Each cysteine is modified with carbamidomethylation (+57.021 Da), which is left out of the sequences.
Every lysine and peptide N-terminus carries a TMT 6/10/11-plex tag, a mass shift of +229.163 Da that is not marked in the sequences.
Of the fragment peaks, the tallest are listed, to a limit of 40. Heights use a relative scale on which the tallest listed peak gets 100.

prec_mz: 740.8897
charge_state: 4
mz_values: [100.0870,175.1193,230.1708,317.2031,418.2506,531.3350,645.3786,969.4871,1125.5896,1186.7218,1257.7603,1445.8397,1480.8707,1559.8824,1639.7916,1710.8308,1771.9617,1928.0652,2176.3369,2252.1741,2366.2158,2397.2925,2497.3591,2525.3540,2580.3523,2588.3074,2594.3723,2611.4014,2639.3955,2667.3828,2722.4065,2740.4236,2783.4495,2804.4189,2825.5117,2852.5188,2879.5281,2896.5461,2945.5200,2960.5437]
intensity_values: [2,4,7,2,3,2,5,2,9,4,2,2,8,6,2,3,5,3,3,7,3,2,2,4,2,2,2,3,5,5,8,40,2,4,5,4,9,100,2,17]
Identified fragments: 175.1193 y1 | 317.2031 b1 | 418.2506 b2 | 531.3350 b3 | 645.3786 b4 | 1186.7218 b7 | 1257.7603 b8 | 1445.8397 b10 | 1559.8824 b11 | 1771.9617 b13 | 1928.0652 b14 | 2397.2925 b20 | 2525.3540 b21 | 2639.3955 b22 | 969.4871 y10-CH4SO | 1125.5896 y11-CH4SO | 1639.7916 y16-CH4SO | 1710.8308 y17-CH4SO | 2252.1741 y20-CH4SO | 2366.2158 y21-CH4SO | 2580.3523 y23-CH4SO | 2497.3591 a21 | 2611.4014 a22 | 2960.5437 parent | 230.1708 tag ion
Peptide: STINPSKASTNPDRVQGAGGQNM(+15.99)R
Confidence in the match: secure
Elemental formula: C115[13C]8H208N38[15N]2O42S
Mass error: -0.1 ppm
Explained intensity: 34%
Backbone bonds with an ion: 14 of 23
Order not fixed by the main ion series: P5-K7, S9-T10, P12-D13, V15-G20

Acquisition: The sample derives from Homo sapiens. Sample details: strain: iPSC line with NKX2-1 GFP and SFTPC tdTomato reporters; material: iPSC-derived alveolar epithelial type 2 cells; genotype: doxycycline-inducible KRAS G12D in AAVS1; extract: whole proteome; tmt mix: doxycycline vs vehicle. Enzyme used for proteolysis: trypsin. These spectra were measured on Q Exactive HF-X. These are deconvoluted peaks, so an ion of higher charge, the precursor included, can appear at its 1+ m/z.